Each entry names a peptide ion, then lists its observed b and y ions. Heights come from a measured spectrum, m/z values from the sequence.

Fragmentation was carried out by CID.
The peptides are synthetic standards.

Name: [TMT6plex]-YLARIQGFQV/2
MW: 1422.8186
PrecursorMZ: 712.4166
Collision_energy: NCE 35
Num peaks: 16
393.234 15 b1
487.803 10 b6++
506.318 10 b2
516.303 6 y9++
577.355 9 b3
578.293 4 y5
589.848 19 b8++
653.877 100 b9++
691.377 7 y6
733.456 6 b4
846.540 4 b5
847.478 7 y7
918.516 13 y8
974.598 7 b6
1031.620 22 b7
1178.688 9 b8

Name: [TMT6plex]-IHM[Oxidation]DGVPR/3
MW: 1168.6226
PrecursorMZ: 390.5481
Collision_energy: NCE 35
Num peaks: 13
175.119 7 y1
240.660 43 b2++
272.172 36 y2
314.178 57 b3++
343.254 21 b1
345.666 86 y6++
371.240 57 y3
400.202 14 b5++
428.262 64 y4
449.736 14 b6++
480.313 100 b2
543.289 50 y5
690.324 7 y6

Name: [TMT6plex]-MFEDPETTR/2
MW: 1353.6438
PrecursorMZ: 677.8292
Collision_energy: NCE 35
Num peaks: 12
361.211 2 b1
377.214 5 y3
506.257 1 y4
508.279 2 b2
603.310 94 y5
637.322 5 b3
718.337 2 y6
752.349 100 b4
978.444 5 b6
994.448 3 y8
1079.492 1 b7
1180.539 1 b8

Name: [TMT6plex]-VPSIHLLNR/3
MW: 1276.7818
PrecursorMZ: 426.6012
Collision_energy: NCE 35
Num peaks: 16
175.119 7 y1
289.162 7 y2
326.698 100 y5++
329.239 12 b1
382.237 88 b5++
383.240 5 y6++
402.246 64 y3
438.779 25 b6++
475.283 11 y8++
495.321 18 b7++
513.323 20 b3
515.330 98 y4
552.342 11 b8++
626.407 95 b4
652.389 14 y5
763.466 2 b5

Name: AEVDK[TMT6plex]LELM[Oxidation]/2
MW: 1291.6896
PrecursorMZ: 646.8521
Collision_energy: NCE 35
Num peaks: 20
201.087 6 b2
279.137 64 y2
300.155 6 b3
386.724 3 b5++
408.180 14 y3
415.182 3 b4
443.266 14 b6++
497.278 3 y6++
507.787 69 b7++
521.264 25 y4
546.812 56 y7++
564.329 86 b8++
611.334 11 y8++
772.440 28 b5
878.522 14 y5
885.524 64 b6
993.549 14 y6
1014.567 100 b7
1092.617 3 y7
1127.651 69 b8

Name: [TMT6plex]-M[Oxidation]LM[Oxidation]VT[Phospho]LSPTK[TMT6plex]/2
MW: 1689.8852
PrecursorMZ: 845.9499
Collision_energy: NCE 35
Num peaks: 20
376.276 23 y1
377.206 12 b1
477.323 6 y2
478.257 1 y6++
490.290 5 b2
574.376 66 y3
637.325 8 b3
657.851 51 y9++
661.408 49 y4
736.393 15 b4
774.492 100 y5
917.407 1 b5
955.506 9 y6
1030.492 5 b6
1054.575 5 y7
1117.524 5 b7
1201.610 3 y8
1214.576 1 b8
1314.694 4 y9
1315.624 2 b9

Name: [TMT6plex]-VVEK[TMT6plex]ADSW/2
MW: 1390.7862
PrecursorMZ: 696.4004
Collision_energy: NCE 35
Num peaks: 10
329.239 8 b1
428.307 4 b2
457.807 8 b4++
493.326 5 b5++
550.839 100 b6++
557.350 7 b3
594.355 10 b7++
835.451 5 y5
964.494 4 y6
1063.562 10 y7

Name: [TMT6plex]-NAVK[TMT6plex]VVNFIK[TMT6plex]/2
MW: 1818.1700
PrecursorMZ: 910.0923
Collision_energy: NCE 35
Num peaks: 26
344.213 27 b1
376.276 100 y1
415.250 33 b2
485.826 16 b5++
489.360 47 y2
514.319 35 b3
535.360 11 b6++
592.382 37 b7++
636.428 40 y3
653.437 25 y7++
665.916 71 b8++
702.971 13 y8++
722.458 36 b9++
738.489 40 y9++
750.471 93 y4
849.540 85 y5
871.577 88 b4
948.608 68 y6
970.645 76 b5
1069.713 67 b6
1183.756 53 b7
1305.866 60 y7
1330.825 64 b8
1404.934 28 y8
1443.909 100 b9
1475.971 18 y9

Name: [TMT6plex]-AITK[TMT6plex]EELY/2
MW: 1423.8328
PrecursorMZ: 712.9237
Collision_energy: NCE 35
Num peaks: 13
301.207 5 b1
414.291 7 b2
436.802 6 b4++
501.323 24 b5++
515.339 3 b3
562.824 2 y7++
565.845 100 b6++
622.387 92 b7++
910.508 4 y5
1001.640 3 b5
1011.556 11 y6
1124.640 6 y7
1130.682 4 b6

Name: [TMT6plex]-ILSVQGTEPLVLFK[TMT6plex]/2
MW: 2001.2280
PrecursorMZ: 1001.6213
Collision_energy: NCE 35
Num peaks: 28
343.254 5 b1
376.276 38 y1
456.338 9 b2
523.344 24 y2
537.842 5 y7++
543.370 22 b3
588.365 2 y8++
616.876 5 y9++
636.428 38 y3
642.439 15 b4
680.906 4 y10++
730.440 6 y11++
735.497 9 y4
770.497 10 b5
827.519 1 b6
848.581 4 y5
928.567 7 b7
945.633 100 y6
1057.609 16 b8
1074.676 21 y7
1175.724 10 y8
1232.745 20 y9
1360.804 4 y10
1366.814 9 b11
1459.872 1 y11
1479.898 4 b12
1546.904 16 y12
1659.988 9 y13

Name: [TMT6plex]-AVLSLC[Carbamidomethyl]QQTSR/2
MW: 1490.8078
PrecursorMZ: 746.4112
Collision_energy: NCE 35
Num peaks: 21
262.151 3 y2
301.207 59 b1
363.199 7 y3
400.276 76 b2
490.235 2 y8++
491.257 6 y4
513.360 52 b3
546.777 3 y9++
600.392 39 b4
619.316 12 y5
713.476 89 b5
779.346 32 y6
873.507 29 b6
892.431 28 y7
979.463 100 y8
1001.565 20 b7
1092.547 88 y9
1129.624 19 b8
1191.615 72 y10
1230.671 8 b9
1317.703 11 b10

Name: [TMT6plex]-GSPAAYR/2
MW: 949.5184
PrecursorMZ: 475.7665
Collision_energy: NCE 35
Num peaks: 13
175.119 28 y1
287.192 6 b1
289.158 2 y5++
332.674 2 y6++
338.182 8 y2
374.224 22 b2
409.219 4 y3
471.276 5 b3
542.314 35 b4
577.309 26 y5
613.351 100 b5
664.341 10 y6
776.414 56 b6

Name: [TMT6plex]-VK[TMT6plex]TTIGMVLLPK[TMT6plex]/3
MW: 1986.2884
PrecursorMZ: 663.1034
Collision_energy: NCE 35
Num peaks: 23
237.168 1 y2++
329.239 1 b1
343.752 1 b2++
376.276 11 y1
444.800 5 b4++
473.328 79 y2
501.342 6 b5++
529.852 18 b6++
550.359 1 y8++
586.413 18 y3
595.373 32 b7++
644.907 91 b8++
651.407 1 y10++
699.497 18 y4
701.449 100 b9++
757.991 66 b10++
798.565 5 y5
806.517 1 b11++
830.036 1 y11++
929.606 1 y6
986.627 4 y7
1058.697 1 b6
1189.738 1 b7

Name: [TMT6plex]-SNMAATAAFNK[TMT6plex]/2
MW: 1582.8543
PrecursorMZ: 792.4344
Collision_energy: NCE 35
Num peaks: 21
317.202 18 b1
376.276 38 y1
431.245 42 b2
490.319 57 y2
562.286 68 b3
633.323 100 b4
634.337 29 y10++
637.387 78 y3
704.360 93 b5
708.424 99 y4
779.461 59 y5
805.408 46 b6
876.445 59 b7
880.509 92 y6
947.482 76 b8
951.546 91 y7
1022.583 74 y8
1094.550 36 b9
1153.624 27 y9
1208.593 26 b10
1267.667 24 y10